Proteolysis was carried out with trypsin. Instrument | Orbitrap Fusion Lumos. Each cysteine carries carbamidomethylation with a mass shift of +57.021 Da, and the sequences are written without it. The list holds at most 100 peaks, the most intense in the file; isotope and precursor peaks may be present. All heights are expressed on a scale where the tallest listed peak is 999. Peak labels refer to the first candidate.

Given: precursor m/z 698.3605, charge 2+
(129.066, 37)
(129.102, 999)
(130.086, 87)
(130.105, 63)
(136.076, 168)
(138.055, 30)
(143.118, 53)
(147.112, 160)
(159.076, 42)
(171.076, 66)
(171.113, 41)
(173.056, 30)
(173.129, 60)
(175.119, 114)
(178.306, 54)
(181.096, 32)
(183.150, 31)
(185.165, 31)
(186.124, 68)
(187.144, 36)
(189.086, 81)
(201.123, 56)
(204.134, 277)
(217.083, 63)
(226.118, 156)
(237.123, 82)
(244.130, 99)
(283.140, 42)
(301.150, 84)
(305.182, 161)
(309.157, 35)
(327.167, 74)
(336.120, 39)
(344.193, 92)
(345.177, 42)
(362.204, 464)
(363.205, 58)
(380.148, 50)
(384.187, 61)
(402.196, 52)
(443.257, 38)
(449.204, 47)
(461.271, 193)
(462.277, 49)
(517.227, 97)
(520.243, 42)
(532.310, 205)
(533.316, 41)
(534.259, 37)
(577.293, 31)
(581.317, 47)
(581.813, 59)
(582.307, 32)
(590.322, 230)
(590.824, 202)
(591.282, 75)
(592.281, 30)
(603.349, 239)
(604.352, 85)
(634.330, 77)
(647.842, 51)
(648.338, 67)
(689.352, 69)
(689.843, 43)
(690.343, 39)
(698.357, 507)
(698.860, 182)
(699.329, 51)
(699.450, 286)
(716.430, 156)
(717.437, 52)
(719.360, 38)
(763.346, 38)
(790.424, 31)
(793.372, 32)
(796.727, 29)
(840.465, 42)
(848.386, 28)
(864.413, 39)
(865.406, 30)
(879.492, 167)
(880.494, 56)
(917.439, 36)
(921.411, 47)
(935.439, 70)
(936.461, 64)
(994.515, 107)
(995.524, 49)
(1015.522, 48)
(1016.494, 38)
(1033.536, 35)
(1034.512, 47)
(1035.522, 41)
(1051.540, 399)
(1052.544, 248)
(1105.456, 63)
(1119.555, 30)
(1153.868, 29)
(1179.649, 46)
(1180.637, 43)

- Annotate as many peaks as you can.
  147.112 (y1 +K); 204.134 (y2 +G); 305.182 (y3 +T); 362.204 (y4 +G); 461.271 (y5 +V); 532.310 (y6 +A); 603.349 (y7 +A); 716.430 (y8 +L); 879.492 (y9 +Y); 994.515 (y10 +N(+0.98)); 1051.540 (y11 +G); 1179.649 (y12 +K); 590.322 (y12++); 647.842 (y13++ +D); 217.083 (b2 +TD); 345.177 (b3 +K); 402.196 (b4 +G); 517.227 (b5 +N(+0.98)); 793.372 (b7 +YL); 864.413 (b8 +A); 935.439 (b9 +A); 1034.512 (b10 +V); 129.102 (y1-H2O); 130.086 (y1-NH3); 186.124 (y2-H2O); 344.193 (y4-H2O); 443.257 (y5-H2O); 1033.536 (y11-H2O); 581.317 (y12-H2O++); 581.813 (y12-NH3++); 327.167 (b3-H2O); 384.187 (b4-H2O); 917.439 (b9-H2O); 1016.494 (b10-H2O); 189.086 (a2); 689.352 (parent-H2O++); 689.843 (parent-NH3++); 698.357 (parent++); 143.118 (int(AV-CO)); 159.076 (int(GT)); 171.113 (int(AV)); 173.056 (int(GN(+0.98))); 244.130 (int(DK)); 301.150 (int(DKG)); 336.120 (int(GN(+0.98)Y)); 449.204 (int(GN(+0.98)YL)); 136.076 (Imm-Y); 130.105 (y1-H2O isotope); 363.205 (y4 isotope); 462.277 (y5 isotope); 533.316 (y6 isotope); 590.824 (y12++ isotope); 604.352 (y7 isotope); 648.338 (y13++ isotope); 690.343 (parent-NH3++ isotope); 698.860 (parent++ isotope); 717.437 (y8 isotope); 880.494 (y9 isotope); 995.524 (y10 isotope); 1035.522 (b10 isotope); 1052.544 (y11 isotope)

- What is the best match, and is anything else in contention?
  1. TDKGN(+0.98)YLAAVGTGK 99%

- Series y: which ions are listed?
  y1, y2, y3, y4, y5, y6, y7, y8, y9, y10, y11, y12 and y13.

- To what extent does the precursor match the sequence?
  The m/z should be 698.3594 in theory, so the error is +1.6 ppm.

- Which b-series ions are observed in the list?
  b2, b3, b4, b5, b7, b8, b9 and b10.